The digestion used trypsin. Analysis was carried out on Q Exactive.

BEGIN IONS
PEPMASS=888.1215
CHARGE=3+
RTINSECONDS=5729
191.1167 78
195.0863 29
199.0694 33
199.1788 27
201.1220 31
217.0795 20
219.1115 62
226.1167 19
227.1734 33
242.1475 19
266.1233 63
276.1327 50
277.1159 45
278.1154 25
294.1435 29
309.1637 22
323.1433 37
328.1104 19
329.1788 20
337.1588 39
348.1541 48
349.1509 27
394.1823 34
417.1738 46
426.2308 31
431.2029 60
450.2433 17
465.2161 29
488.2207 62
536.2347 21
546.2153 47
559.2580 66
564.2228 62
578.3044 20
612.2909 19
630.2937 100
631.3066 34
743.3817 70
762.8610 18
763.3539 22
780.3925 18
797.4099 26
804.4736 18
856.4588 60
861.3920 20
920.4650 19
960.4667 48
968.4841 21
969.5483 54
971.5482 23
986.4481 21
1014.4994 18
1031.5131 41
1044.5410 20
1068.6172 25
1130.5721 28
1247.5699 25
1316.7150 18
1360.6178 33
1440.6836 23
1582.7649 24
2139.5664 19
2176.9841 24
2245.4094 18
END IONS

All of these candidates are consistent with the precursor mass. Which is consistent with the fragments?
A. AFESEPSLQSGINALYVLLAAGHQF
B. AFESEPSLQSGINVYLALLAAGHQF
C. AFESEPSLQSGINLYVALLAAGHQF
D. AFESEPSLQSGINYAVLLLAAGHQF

(D)
b and y ions that find a matching peak: 12 for A, 12 for B, 12 for C and 14 for D.

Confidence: 99%
Peak annotations:
m/z 191.1167: a2+
m/z 195.0863: int(GH)
m/z 199.0694: int(ES-H2O)
m/z 199.1788: int(LL-CO)
m/z 201.1220: int(SL)
m/z 217.0795: int(ES)
m/z 219.1115: b2+
m/z 227.1734: int(LL)
m/z 242.1475: int(LQ)
m/z 266.1233: int(HQ)
m/z 276.1327: y2-H2O+
m/z 277.1159: y2-NH3+
m/z 294.1435: y2+
m/z 323.1433: int(GHQ)
m/z 329.1788: int(SLQ)
m/z 337.1588: int(AAGH)
m/z 348.1541: b3+
m/z 349.1509: int(NYA)
m/z 394.1823: int(AGHQ)
m/z 417.1738: b4-H2O+
m/z 426.2308: int(PSLQ)
m/z 431.2029: y3+
m/z 488.2207: y4+
m/z 536.2347: a5+
m/z 546.2153: b5-H2O+
m/z 559.2580: y5+
m/z 564.2228: b5+
m/z 630.2937: y6+
m/z 743.3817: y7+
m/z 856.4588: y8+
m/z 861.3920: b8+
m/z 969.5483: y9+
m/z 1068.6172: y10+
m/z 1360.6178: b13+